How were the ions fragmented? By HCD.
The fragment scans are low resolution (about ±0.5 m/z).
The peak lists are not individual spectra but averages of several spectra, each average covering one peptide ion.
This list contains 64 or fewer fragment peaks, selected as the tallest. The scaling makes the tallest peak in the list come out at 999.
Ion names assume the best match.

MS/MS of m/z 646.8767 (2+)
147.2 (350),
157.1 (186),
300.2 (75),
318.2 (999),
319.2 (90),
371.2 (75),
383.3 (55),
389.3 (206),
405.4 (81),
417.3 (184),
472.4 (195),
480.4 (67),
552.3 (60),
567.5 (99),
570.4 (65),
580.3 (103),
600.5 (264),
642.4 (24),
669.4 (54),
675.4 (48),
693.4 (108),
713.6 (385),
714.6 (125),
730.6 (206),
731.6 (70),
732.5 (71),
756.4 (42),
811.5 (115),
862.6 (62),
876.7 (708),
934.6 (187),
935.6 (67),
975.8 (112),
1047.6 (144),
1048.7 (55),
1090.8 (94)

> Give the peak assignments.
147.2 = y1, 472.4 = y4, 600.5 = y5, 713.6 = y6, 876.7 = y7, 975.8 = y8, 1090.8 = y9, 318.2 = b3, 417.3 = b4, 580.3 = b5, 693.4 = b6, 934.6 = b8, 1047.6 = b9, 300.2 = b3-H2O, 675.4 = b6-H2O, 389.3 = a4, 552.3 = a5, 714.6 = y6 13C, 935.6 = b8 13C, 1048.7 = b9 13C

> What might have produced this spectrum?
1) SDDVYLKLLVK, 0.99

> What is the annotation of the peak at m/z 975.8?
m/z 975.8 is assigned as y8, that is, the last 8 residues (VYLKLLVK), charge 1+.

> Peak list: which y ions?
y1, y4, y5, y6, y7, y8 and y9.

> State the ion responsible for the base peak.
It is b3 at m/z 318.2: the first 3 residues (SDD), charge 1+.